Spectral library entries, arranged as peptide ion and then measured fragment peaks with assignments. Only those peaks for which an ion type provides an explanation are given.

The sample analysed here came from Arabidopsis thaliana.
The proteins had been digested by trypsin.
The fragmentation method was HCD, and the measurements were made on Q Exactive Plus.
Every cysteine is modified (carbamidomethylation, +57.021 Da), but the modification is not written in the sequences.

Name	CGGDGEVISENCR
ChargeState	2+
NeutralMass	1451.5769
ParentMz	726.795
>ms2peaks
133.04,244 (a1+)
175.12,295 (y1+)
218.06,298 (b2+)
275.08,561 (b3+)
390.11,230 (b4+)
432.17,187 (y3-NH3+)
449.19,342 (y3+)
578.23,202 (y4+)
665.27,757 (y5+)
778.35,999 (y6+)
877.41,581 (y7+)
1063.47,365 (y9+)
How sure: 99%